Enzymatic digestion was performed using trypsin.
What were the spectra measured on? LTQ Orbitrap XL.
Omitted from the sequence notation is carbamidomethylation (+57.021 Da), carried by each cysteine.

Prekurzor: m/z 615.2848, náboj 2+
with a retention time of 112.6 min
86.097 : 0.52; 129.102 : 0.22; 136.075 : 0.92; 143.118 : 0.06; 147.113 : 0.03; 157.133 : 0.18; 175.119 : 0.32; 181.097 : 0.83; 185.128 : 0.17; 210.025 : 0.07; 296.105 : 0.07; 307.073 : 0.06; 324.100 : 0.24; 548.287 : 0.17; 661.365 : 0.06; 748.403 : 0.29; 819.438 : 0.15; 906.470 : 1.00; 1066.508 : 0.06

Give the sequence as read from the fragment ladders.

Precursor record: m/z 615.2848 | charge 2+ | neutral mass 1228.555 Da.

y fragments, read from the C-terminus, starting with one water and one proton (19.018):
y1 175.119: +156.101 = R
y(n) 548.287: +373.168 = an open gap
y(n) 661.365: +113.078 = L/I
y(n) 748.403: +87.038 = S
y(n) 819.438: +71.035 = A
y(n) 906.470: +87.032 = S
y(n) 1066.508: +160.038 = C(+57.02)
Final y -> MH+: 163.05 = Y

Result: YCSASL{373.168}R, incomplete where a mass is shown. Any L could be I.

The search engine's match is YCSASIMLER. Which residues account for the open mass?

MLE weighs 373.167, for the gap of 373.168.
Its calculated mass is 1228.558 Da, and the precursor gives 1228.555.

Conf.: 0.99
Peak labels:
86.097  imm(L/I)
136.075  imm(Y)
175.119  y(1)
296.105  a(2)
324.100  b(2)
548.287  y(4)
661.365  y(5)
748.403  y(6)
819.438  y(7)
906.470  y(8)
1066.508  y(9)